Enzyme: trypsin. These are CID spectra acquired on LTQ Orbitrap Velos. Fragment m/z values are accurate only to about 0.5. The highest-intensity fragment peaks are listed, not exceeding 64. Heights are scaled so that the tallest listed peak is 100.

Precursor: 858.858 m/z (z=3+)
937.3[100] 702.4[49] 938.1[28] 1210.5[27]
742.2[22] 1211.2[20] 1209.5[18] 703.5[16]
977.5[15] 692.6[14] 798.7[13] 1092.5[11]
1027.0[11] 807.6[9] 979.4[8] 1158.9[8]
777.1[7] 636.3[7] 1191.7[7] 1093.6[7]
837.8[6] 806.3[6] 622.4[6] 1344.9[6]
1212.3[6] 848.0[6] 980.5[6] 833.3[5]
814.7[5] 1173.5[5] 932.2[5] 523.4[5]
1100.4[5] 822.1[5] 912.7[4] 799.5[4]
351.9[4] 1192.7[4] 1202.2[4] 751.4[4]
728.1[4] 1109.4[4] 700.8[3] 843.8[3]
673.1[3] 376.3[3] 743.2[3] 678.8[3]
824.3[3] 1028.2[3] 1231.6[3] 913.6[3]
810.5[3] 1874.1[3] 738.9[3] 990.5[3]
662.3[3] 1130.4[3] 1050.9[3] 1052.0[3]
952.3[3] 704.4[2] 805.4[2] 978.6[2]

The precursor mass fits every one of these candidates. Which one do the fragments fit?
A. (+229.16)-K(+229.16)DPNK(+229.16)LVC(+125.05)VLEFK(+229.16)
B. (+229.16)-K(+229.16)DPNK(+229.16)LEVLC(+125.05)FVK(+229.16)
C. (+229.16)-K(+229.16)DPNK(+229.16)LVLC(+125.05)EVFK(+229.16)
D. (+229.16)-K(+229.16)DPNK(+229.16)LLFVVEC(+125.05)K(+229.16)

C ((+229.16)-K(+229.16)DPNK(+229.16)LVLC(+125.05)EVFK(+229.16)).

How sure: 99%
Fragment ions:
- 523.4: y2
- 622.4: y3
- 751.4: y4
- 979.4: y5
- 1092.5: y6
- 1191.7: y7
- 937.3: y11 2+
- 702.4: b2
- 351.9: b2 2+
- 799.5: b3
- 692.6: b6 2+
- 742.2: b7 2+
- 798.7: b8 2+
- 912.7: b9 2+
- 977.5: b10 2+
- 1027.0: b11 2+
- 703.5: b2 13C
- 980.5: y5 13C
- 1093.6: y6 13C
- 1192.7: y7 13C